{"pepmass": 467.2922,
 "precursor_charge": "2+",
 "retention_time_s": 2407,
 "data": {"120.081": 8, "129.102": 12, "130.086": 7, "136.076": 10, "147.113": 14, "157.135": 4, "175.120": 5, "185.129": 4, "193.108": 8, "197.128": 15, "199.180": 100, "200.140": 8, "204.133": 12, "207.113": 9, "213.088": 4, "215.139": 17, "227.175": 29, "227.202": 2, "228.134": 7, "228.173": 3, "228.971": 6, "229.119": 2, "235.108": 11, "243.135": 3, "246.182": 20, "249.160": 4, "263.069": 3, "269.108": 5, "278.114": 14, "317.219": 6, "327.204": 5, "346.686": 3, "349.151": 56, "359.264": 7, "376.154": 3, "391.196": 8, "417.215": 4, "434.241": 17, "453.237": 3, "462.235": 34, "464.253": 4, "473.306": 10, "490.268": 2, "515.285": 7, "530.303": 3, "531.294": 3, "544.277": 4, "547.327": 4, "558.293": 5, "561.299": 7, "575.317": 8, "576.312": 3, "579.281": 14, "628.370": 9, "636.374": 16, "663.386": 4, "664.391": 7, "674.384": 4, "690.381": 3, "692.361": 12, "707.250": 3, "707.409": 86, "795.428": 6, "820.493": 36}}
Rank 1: ILAYNIVK, 0.99
Mods: none
Molecular formula: C45H76N10O11
Calculated mass: 932.5695 Da
Matched intensity: 71%
Bond coverage: 7 of 7
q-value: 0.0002
Measured neutral mass: 932.570 Da
Order taken from the database: none
Annotated peaks: 129.10 is y1-H2O, 130.09 is y1-NH3, 136.08 is immonium Y, 147.11 is y1, 157.14 is LA-CO internal, 185.13 is LA internal, 199.18 is a2, 200.14 is NI-CO internal, 207.11 is AY-CO internal, 227.18 is b2, 228.13 is NI internal, 235.11 is AY internal, 246.18 is y2, 278.11 is YN internal, 327.20 is NIV internal, 349.15 is AYN internal, 359.26 is y3, 391.20 is YNI internal, 462.24 is LAYN internal, 473.31 is y4, 490.27 is YNIV internal, 547.33 is a5, 558.29 is b5-NH3, 575.32 is b5, 636.37 is y5, 690.38 is y6-NH3, 707.41 is y6, 820.49 is y7

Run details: Conditions of this sample: organism: Metallosphaera javensis; material: whole cells; treatment: none (host monoculture). Proteolytic enzyme: trypsin. The instrument was Orbitrap Exploris 480, and the fragmentation method was HCD.